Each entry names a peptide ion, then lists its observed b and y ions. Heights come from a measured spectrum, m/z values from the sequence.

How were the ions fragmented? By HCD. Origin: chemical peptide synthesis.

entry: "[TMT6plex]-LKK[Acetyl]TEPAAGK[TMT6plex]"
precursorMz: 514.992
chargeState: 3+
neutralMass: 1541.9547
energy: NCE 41
moz: [321.231,336.716,371.755,376.276,433.297,471.349,504.334,575.371,641.455,672.424,742.502,801.467,871.545]
abundance: [170,170,30,340,749,450,999,519,150,789,90,40,130]
ann: ["b3^2","y5^2","b4^2","y1","y2","b2","y3","y4","b3","y5","b4","y6","b5"]

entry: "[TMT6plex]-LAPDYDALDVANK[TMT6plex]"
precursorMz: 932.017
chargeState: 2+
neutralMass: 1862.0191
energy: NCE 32
moz: [343.254,376.276,414.291,490.319,511.344,561.356,626.371,660.424,725.375,760.893,775.451,789.434,888.535,904.461,959.572,975.498,1074.599,1088.583,1203.609,1237.663,1302.678,1352.690,1373.715,1449.742,1487.758,1520.779]
abundance: [789,250,999,240,10,320,390,440,20,30,170,40,80,250,240,60,50,50,180,140,50,20,30,250,20,90]
ann: ["b1","y1","b2","y2","b3","y3","b4","y4","y11^2","y12^2","y5","b5","y6","b6","y7","b7","y8","b8","b9","y9","b10","y10","b11","y11","b12","y12"]

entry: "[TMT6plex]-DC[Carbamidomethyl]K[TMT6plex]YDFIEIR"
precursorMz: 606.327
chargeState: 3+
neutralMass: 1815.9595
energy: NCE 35
moz: [175.119,288.203,345.197,417.246,431.746,505.228,513.278,530.330,570.792,644.326,656.877,677.398,700.868,736.892,765.389,792.425,821.931,955.488]
abundance: [400,999,140,30,70,20,50,20,839,350,20,250,230,120,609,30,90,20]
ann: ["y1","y2","b1","y3","b3^2","b2","b4^2","y4","b5^2","b6^2","y8^2","y5","b7^2","y9^2","b8^2","y6","b9^2","y7"]

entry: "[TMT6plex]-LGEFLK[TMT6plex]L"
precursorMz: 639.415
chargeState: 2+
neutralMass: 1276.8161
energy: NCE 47
moz: [343.254,400.276,489.360,529.318,573.868,602.444,676.387,749.512,789.471,878.555,935.576]
abundance: [450,320,400,999,10,140,420,90,120,20,90]
ann: ["b1","b2","y2","b3","b6^2","y3","b4","y4","b5","y5","y6"]

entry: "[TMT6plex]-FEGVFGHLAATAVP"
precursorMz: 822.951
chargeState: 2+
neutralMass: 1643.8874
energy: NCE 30
moz: [116.071,215.139,502.264,558.806,594.324,629.843,662.371,680.367,715.885,765.419,809.440,866.461,1003.520,1116.604,1187.641]
abundance: [17,17,699,699,999,849,67,433,516,266,33,133,100,50,17]
ann: ["y1","y2","b7^2","b8^2","b9^2","b10^2","b4","b11^2","b12^2","b13^2","b5","b6","b7","b8","b9"]

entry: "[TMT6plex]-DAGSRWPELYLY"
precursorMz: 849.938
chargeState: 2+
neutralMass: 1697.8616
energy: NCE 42
moz: [182.081,295.165,345.197,416.234,451.738,473.256,500.264,560.288,564.785,621.327,700.355,702.859,716.389,759.401,797.408,902.468,983.487,1128.564,1226.620,1241.648,1283.642,1354.679,1404.711]
abundance: [169,156,584,195,65,208,78,311,999,311,350,246,156,52,65,26,26,246,26,78,26,350,26]
ann: ["y1","y2","b1","b2","b6^2","b3","b7^2","b4","b8^2","b9^2","y5","b10^2","b5","b11^2","y6","b6","y7","b8","y9","b9","y10","y11","b10"]